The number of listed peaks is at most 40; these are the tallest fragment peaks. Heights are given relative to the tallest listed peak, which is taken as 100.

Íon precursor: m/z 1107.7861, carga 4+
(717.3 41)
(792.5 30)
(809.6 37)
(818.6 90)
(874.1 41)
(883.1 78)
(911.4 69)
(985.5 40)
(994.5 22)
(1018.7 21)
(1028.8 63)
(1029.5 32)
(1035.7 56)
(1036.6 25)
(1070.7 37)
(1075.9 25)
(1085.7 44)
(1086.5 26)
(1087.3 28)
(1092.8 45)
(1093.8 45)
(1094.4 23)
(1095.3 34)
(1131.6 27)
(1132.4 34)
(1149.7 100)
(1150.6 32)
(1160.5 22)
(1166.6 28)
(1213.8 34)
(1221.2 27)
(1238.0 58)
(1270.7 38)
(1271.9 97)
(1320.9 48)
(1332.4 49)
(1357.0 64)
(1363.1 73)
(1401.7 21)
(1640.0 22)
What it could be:
#1 NNLPELQLLNPFC[+57.0215]SFTIQELSFGEPHMYINYTPTDQR via the M+1 peak: 70%
Marked peaks: 717.3 -> y6, 809.6 -> b7 or y20(3+), 818.6 -> y13(2+), 883.1 -> y14(2+), 911.4 -> y15(2+), 994.5 -> y8, 1018.7 -> b9-NH3, 1035.7 -> b9, 1036.6 -> b9 iso1, 1131.6 -> b10-H2O or y28(3+), 1149.7 -> b10 or y19(2+), 1213.8 -> y20(2+), 1221.2 -> b21-H2O(2+), 1270.7 -> y10, 1320.9 -> y22(2+), 1332.4 -> b23(2+), 1363.1 -> y34(3+), 1401.7 -> y11, 1640.0 -> y27(2+)

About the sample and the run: The biological material was derived from Trypanosoma brucei brucei TREU927. Sample details: strain: TREU927; material: affinity-purified mitoribosomal small subunit assembly intermediate. Cleavage enzyme: trypsin. The peptides were measured on LTQ Orbitrap Elite. Fragment tolerance: 0.5 m/z.